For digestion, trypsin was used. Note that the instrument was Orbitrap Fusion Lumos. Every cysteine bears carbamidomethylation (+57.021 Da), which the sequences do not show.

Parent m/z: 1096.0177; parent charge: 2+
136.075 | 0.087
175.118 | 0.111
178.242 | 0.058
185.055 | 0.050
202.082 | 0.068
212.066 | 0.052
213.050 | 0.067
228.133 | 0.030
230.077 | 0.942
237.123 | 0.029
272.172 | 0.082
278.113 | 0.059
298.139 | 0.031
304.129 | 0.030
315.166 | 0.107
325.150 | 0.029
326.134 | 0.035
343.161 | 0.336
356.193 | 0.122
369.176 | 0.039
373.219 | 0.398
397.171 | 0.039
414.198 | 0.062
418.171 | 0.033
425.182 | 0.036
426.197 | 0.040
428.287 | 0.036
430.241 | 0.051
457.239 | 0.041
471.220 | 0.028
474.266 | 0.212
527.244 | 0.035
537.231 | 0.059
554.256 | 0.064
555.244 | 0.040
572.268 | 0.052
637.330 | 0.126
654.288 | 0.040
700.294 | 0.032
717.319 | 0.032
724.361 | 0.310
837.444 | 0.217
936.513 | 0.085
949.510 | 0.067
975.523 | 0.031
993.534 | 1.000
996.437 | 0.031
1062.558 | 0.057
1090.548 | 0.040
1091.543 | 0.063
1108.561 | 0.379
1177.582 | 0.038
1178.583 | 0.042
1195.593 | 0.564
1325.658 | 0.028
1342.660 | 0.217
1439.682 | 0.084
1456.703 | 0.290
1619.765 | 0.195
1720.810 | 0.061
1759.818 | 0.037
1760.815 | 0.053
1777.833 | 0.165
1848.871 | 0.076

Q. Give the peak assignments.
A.
175.118: y1 +R
373.219: y3 +PT
474.266: y4 +T
637.330: y5 +Y
724.361: y6 +S
837.444: y7 +L
936.513: y8 +V
993.534: y9 +G
1108.561: y10 +N[Deamidated]
1195.593: y11 +S
1342.660: y12 +F
1456.703: y13 +N
1619.765: y14 +Y
1720.810: y15 +T
1777.833: y16 +G
1848.871: y17 +A
230.077: b2 +DN
343.161: b3 +I
414.198: b4 +A
471.220: b5 +G
572.268: b6 +T
996.437: b9 +YNF
356.193: y3-NH3
457.239: y4-NH3
975.523: y9-H2O
1090.548: y10-H2O
1091.543: y10-NH3
1177.582: y11-H2O
1439.682: y13-NH3
1759.818: y16-H2O
1760.815: y16-NH3
212.066: b2-H2O
213.050: b2-NH3
325.150: b3-H2O
326.134: b3-NH3
397.171: b4-NH3
554.256: b6-H2O
555.244: b6-NH3
717.319: b7-H2O
202.082: a2
315.166: a3
228.133: internal NI
278.113: internal YN
425.182: internal YNF
136.075: imm(Y)
1178.583: y11-H2O isotope

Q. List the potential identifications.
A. DNIAGTYNFSN[Deamidated]GVLSYTPTR (confidence 99%)

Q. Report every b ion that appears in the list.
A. b2, b3, b4, b5, b6 and b9.

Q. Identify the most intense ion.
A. At m/z 993.534: y9, corresponding to the last 9 residues (GVLSYTPTR), charge 1+.

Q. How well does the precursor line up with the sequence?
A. The mass error is -0.9 ppm, as the calculated m/z is 1096.0187.